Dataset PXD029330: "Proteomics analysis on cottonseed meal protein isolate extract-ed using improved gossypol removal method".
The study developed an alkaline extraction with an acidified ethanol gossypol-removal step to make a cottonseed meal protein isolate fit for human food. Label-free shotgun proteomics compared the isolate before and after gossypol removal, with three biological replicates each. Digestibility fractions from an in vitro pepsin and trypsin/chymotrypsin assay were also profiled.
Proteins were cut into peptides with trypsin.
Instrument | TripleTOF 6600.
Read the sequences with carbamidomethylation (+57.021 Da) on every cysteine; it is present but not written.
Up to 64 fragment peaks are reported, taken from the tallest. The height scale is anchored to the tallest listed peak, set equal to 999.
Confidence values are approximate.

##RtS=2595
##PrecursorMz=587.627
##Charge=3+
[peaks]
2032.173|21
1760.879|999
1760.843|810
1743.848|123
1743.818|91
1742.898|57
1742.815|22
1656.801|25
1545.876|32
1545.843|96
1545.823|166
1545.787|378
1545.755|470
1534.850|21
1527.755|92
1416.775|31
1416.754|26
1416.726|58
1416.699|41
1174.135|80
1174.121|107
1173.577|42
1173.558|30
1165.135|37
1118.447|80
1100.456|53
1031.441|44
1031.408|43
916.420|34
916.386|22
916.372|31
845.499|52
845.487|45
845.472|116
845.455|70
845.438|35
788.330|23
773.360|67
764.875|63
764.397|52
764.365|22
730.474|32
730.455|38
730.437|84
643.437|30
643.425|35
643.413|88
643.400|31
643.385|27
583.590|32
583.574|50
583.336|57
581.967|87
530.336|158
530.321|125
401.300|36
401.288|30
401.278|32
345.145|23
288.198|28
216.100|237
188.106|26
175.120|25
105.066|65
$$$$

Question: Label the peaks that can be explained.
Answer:
* 175.120 = y_1 +R
* 288.198 = y_2 +L
* 401.288 = y_3 +I
* 530.336 = y_4 +E
* 643.413 = y_5 +L
* 730.437 = y_6 +S
* 845.472 = y_7 +D
* 1416.726 = y_12
* 1545.787 = y_13 +E
* 216.100 = b_2 +SQ
* 345.145 = b_3 +E
* 788.330 = b_7
* 916.386 = b_8 +Q
* 1031.441 = b_9 +D
* 1118.447 = b_10 +S
* 1527.755 = y_13-18
* 764.397 = y_13-18(2+)
* 764.875 = y_13-17(2+)
* 1656.801 = y_14-17
* 1100.456 = b_10-18
* 188.106 = a_2

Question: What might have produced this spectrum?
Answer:
1. SQEEKDAQDSLEILR 99%

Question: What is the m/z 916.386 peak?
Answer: m/z 916.386 is identified as b_8, representing the first 8 residues (SQEEKDAQ), charge 1+.

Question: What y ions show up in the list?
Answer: y1, y2, y3, y4, y5, y6, y7, y12 and y13.

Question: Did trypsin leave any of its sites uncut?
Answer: Uncut after K5; total 1.